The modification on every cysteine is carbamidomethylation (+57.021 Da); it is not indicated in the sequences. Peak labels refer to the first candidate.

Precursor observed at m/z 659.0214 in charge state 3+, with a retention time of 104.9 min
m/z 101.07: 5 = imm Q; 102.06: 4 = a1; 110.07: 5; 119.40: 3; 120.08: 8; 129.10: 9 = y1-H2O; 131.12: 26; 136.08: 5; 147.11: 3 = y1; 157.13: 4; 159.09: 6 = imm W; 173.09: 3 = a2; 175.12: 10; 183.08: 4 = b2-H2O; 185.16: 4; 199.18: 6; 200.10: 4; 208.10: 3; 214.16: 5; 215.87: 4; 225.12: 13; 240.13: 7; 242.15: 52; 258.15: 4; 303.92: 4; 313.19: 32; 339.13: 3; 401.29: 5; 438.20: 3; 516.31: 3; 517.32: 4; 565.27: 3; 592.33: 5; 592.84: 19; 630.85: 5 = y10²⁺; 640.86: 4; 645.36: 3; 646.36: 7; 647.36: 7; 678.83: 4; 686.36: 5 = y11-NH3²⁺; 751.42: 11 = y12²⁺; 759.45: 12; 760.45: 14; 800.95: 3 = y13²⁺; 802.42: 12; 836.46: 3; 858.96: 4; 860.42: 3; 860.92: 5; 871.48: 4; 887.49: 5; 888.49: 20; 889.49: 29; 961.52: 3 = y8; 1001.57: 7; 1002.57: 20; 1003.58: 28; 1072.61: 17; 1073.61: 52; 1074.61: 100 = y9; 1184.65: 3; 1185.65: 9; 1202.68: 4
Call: EASSVLQWLESKEEVLK
Conf.: fairly confident
Other candidates: none found
Modifications: none
Elemental formula: C88H143N21O30
Calculated mass: 1974.0310 Da
Precursor mass error: +5.8 ppm
Share of listed intensity explained: 24%
Cleavages seen: 6 of 16
Species: Mus musculus
Order not fixed by the main ion series: E1-S4, L6-Q7, E10-L16

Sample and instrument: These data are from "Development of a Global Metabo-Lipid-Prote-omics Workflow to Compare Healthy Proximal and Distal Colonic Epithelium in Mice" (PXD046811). Sampled organism(s): Mus musculus. Conditions of this sample: genotype: wild type; health: healthy. The digestion used trypsin. Recorded with HCD fragmentation (instrument: Q Exactive HF-X).